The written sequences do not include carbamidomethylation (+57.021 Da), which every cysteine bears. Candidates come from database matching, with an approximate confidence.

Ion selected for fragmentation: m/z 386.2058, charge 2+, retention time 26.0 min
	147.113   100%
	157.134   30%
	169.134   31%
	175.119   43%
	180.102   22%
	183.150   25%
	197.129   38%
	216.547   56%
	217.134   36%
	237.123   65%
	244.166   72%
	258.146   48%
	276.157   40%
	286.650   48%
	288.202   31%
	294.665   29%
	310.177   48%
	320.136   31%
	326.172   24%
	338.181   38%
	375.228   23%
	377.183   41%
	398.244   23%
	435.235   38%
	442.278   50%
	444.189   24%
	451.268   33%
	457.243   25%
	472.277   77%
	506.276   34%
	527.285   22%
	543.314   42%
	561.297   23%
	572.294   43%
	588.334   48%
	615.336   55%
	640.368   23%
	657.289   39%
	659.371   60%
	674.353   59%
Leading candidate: PFEGPPK
P(correct): 90%
Modified residues: none | Chemical formula: C37H54N8O10 | Precursor mass error: +1.0 ppm | Bond coverage: 5 of 6 | Observed mass: 770.397 Da
Assigned peaks:
	147.113   100% <y1>
	157.134   30% <unknown>
	169.134   31% <unknown>
	175.119   43% <unknown>
	180.102   22% <unknown>
	183.150   25% <unknown>
	197.129   38% <unknown>
	216.547   56% <unknown>
	217.134   36% <a2>
	237.123   65% <unknown>
	244.166   72% <y2>
	258.146   48% <unknown>
	276.157   40% <unknown>
	286.650   48% <unknown>
	288.202   31% <unknown>
	294.665   29% <unknown>
	310.177   48% <unknown>
	320.136   31% <unknown>
	326.172   24% <unknown>
	338.181   38% <unknown>
	375.228   23% <unknown>
	377.183   41% <unknown>
	398.244   23% <y4>
	435.235   38% <unknown>
	442.278   50% <unknown>
	444.189   24% <unknown>
	451.268   33% <unknown>
	457.243   25% <unknown>
	472.277   77% <unknown>
	506.276   34% <unknown>
	527.285   22% <y5>
	543.314   42% <unknown>
	561.297   23% <unknown>
	572.294   43% <unknown>
	588.334   48% <unknown>
	615.336   55% <unknown>
	640.368   23% <unknown>
	657.289   39% <unknown>
	659.371   60% <unknown>
	674.353   59% <y6>

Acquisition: The sample was taken from Bos taurus. Experimental condition: material: hypothalamic arcuate nucleus. The digestion used trypsin. The mass spectrometer used was Q Exactive HF, with HCD as the fragmentation method.